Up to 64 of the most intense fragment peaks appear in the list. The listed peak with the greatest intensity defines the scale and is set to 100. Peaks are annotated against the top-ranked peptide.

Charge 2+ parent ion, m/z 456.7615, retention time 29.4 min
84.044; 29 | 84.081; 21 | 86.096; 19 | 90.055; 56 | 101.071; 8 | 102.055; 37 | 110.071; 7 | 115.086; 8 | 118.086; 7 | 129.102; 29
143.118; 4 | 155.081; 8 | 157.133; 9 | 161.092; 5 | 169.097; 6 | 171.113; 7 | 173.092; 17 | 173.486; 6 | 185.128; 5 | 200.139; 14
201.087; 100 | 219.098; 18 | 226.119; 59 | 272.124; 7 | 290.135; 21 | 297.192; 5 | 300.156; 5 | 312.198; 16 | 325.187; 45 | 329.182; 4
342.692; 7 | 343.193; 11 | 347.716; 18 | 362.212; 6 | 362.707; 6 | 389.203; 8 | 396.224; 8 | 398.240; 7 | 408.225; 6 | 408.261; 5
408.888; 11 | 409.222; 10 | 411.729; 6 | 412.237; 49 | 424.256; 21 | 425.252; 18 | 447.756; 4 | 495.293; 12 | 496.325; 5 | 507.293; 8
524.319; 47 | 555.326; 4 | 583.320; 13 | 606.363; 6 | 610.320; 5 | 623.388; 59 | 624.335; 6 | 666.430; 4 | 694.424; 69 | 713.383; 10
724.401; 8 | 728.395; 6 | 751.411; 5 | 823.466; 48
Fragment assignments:
84.044	immonium E-H2O
84.081	immonium K-NH3
90.055	y1
101.071	immonium Q
102.055	immonium E
143.118	VA-CO internal
169.097	AP internal
171.113	VA internal
200.139	b2
201.087	y2-H2O
219.098	y2
226.119	PQ internal
272.124	y3-H2O
290.135	y3
297.192	b3
300.156	VAE internal
312.198	b6^2
325.187	PQV internal
347.716	b7^2
389.203	y4
396.224	APQV internal
398.240	QVVA internal
408.225	b4-NH3
412.237	b8^2
424.256	PQVV internal
425.252	b4
447.756	parent-H2O^2
495.293	PQVVA internal
496.325	a5
507.293	b5-NH3
524.319	b5
606.363	b6-NH3
623.388	b6
624.335	PQVVAE internal
666.430	a7
694.424	b7
713.383	y7
823.466	b8
Best match: KAPQVVAEA (very strong)
Calculated monoisotopic mass: 911.5076 Da | Backbone bonds with an ion: 7 of 8 | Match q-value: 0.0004 | Protein match: H/ACA ribonucleoprotein complex subunit DKC1 (DKC1, O60832) | Species: Homo sapiens | Order not shown by the fragments: K1-A2

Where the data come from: The sample is from Homo sapiens. Conditions of this sample: run type: fraction series; strain: SK-N-MC expressing HLA-A*02:01; material: cells; health: Ewing sarcoma; treatment: interferon gamma; dose: 100 IU/mL; time: 24 h; extract: HLA class I peptides (bb7.2 immunoprecipitation); fraction: 10. The peptides were measured without protease digestion. Mass spectrometer Orbitrap Fusion, fragmentation HCD.